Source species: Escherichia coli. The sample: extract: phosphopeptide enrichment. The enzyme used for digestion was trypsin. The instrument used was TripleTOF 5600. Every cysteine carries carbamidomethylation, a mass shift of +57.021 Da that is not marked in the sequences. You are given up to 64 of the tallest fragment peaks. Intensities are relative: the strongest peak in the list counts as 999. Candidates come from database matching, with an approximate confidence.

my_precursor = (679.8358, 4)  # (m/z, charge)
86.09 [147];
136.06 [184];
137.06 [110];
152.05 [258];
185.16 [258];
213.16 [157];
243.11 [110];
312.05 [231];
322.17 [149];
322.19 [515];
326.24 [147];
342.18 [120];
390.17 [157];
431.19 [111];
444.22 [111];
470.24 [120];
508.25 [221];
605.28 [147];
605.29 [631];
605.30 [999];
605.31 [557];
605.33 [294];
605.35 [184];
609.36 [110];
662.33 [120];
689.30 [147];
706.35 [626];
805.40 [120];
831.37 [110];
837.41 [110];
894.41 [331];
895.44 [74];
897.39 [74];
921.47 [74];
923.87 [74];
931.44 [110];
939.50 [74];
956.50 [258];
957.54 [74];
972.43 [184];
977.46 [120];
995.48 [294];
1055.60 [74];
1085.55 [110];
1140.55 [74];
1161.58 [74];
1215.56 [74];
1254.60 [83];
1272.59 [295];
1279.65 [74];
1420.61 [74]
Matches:
1) VLIEATSNQVNQFGGYTGMTPADFR [0.99]
PTMs: none
Elemental formula: C119H182N32O39S
Precursor mass error: +6.6 ppm
Explained intensity: 49%
Backbone bonds with an ion: 13 of 24
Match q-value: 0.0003
Protein match: D-tagatose-1,6-bisphosphate aldolase subunit GatZ (gatZ, Q8X7H4)
Position in protein: 41-65
Order taken from the database: V1-L2, E4-Q9, N11-F13, G15-Y16, A22-D23, F24-R25
What each peak is: 213.16 -> b2 | 243.11 -> internal NQ | 322.19 -> y2 | 326.24 -> b3 | 431.19 -> internal PADF | 470.24 -> internal QVNQ | 508.25 -> y4 | 605.30 -> y5 | 609.36 -> b6-18 | 706.35 -> y6 | 831.37 -> y15^2 | 837.41 -> y7 | 894.41 -> y8 | 939.50 -> b9-17 | 956.50 -> b9 | 977.46 -> y9-18 | 995.48 -> y9 | 1215.56 -> y11 | 1272.59 -> y12 | 1279.65 -> b12-18